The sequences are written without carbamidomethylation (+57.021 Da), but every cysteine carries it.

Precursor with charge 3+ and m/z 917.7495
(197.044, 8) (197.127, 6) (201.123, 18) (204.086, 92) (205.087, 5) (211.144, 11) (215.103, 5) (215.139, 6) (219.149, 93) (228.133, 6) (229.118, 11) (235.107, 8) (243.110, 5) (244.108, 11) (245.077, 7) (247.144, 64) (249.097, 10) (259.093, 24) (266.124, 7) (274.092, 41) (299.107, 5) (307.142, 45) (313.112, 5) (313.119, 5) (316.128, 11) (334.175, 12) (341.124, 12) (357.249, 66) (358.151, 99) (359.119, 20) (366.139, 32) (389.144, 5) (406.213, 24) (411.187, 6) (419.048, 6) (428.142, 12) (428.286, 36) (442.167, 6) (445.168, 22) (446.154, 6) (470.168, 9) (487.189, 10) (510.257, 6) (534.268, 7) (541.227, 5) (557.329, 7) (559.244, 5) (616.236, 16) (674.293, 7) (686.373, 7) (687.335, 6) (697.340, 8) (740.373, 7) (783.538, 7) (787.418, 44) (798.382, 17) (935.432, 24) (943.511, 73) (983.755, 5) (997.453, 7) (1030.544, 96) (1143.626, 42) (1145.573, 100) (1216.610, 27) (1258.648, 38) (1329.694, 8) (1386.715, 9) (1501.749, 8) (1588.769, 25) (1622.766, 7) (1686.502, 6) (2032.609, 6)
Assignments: 307.142 is y2 | 406.213 is y3 | 534.268 is y4 | 697.340 is y5 | 798.382 is y6 | 935.432 is y7 | 1145.573 is y9 | 1216.610 is y10 | 1622.766 is y13 | 358.151 is b3 | 487.189 is b4 | 616.236 is b5 | 341.124 is b3-NH3 | 470.168 is b4-NH3 | 359.119 is int(DEN) | 445.168 is int(WEE) | 740.373 is int(PIHTYQ)
Call: NGWEEIGEVDENYAPIHTYQVCK [very high]
Share of listed intensity explained: 30%
Bond coverage: 12 of 22
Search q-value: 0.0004
Protein: Ephrin type-A receptor 5 (EPHA5, P54756)
Location: 81-103
Taxon: Homo sapiens
Residues whose order the peaks leave open: N1-W3, I6-D10, E11-Y13, P15-I16, C22-K23

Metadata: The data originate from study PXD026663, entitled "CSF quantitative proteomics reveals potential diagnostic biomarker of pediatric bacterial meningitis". Taxonomy: Homo sapiens. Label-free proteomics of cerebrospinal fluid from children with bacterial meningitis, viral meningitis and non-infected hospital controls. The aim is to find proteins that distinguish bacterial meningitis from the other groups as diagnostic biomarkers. Experimental condition: material: cerebrospinal fluid. The proteins were cleaved with trypsin. Instrument = Q Exactive. Fragment peaks have been charge-reduced to 1+ wherever their charge could be determined.